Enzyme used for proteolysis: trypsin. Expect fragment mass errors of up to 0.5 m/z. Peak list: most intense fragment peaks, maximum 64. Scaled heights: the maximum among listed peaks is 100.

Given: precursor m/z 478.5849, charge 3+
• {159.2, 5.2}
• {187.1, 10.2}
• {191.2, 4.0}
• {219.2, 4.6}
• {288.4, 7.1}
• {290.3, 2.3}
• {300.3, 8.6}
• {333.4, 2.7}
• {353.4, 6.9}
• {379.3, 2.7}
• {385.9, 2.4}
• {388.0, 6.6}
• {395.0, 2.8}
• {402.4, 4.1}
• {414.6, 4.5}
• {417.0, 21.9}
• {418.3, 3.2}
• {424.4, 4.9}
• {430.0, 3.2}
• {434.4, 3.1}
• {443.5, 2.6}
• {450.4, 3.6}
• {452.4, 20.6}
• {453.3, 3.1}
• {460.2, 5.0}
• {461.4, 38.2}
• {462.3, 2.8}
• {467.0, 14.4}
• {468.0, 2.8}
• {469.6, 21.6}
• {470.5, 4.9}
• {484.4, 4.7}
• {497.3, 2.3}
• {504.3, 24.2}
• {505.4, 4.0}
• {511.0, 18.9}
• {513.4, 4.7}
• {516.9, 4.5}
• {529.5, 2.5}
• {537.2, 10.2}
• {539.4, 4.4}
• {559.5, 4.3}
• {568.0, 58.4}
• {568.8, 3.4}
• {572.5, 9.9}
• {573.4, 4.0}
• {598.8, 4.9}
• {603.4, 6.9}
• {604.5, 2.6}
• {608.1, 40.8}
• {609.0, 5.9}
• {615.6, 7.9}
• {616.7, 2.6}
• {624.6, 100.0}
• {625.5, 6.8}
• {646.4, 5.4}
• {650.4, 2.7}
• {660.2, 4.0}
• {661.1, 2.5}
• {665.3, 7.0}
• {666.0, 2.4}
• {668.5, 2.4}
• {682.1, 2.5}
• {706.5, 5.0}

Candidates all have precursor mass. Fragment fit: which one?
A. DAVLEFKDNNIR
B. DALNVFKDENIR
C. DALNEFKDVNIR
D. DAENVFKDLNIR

Candidate B: DALNVFKDENIR. Matched fragment ions of the b and y series: 9 for A, 17 for B, 13 for C and 13 for D.

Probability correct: 0.99
Peaks accounted for: 159.2 = a_2; 187.1 = b_2; 288.4 = y_2; 300.3 = b_3; 402.4 = y_3; 417.0 = y_10³⁺; 452.4 = b_8²⁺ or y_7-H2O²⁺; 461.4 = y_7²⁺; 511.0 = y_8²⁺; 568.0 = y_9²⁺; 624.6 = y_10²⁺; 646.4 = y_5